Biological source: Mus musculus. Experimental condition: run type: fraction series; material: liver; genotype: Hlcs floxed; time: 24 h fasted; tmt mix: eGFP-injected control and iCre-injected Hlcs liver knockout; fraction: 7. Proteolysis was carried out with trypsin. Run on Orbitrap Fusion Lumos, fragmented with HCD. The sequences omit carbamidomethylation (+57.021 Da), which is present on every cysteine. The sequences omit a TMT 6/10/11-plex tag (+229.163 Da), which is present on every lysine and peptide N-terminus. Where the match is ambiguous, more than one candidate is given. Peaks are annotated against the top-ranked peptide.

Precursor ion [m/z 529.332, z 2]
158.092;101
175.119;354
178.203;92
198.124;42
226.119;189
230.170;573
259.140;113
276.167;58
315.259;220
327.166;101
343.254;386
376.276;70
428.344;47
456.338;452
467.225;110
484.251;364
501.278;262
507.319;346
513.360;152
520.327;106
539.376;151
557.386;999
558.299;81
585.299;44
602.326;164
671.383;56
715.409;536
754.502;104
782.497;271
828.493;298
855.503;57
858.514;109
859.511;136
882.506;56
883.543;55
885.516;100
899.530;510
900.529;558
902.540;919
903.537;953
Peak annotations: y1 +R at 175.119, y2 +T at 276.167, y4 +PQ at 501.278, y5 +T at 602.326, y6 +L at 715.409, b1 +L at 343.254, b2 +L at 456.338, b3 +T at 557.386, b5 +PQ at 782.497, b6 +T at 883.543, y1-NH3 at 158.092, y2-NH3 at 259.140, y4-NH3 at 484.251, y5-NH3 at 585.299, b3-H2O at 539.376, a1 at 315.259, a2 at 428.344, a5 at 754.502, parent-H2O++ at 520.327, int. PQ-CO at 198.124, int. PQ at 226.119, int. TPQ at 327.166, tag ion at 230.170
Leading candidate: LLTPQTR (0.98)
Matched intensity: 55%
Backbone bonds with an ion: 5 of 6
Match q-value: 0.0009
From protein: Protocadherin 1 (Pcdh1, F7BJK1)
Position in protein: 564-570
Precursor neutral mass: 1056.649 Da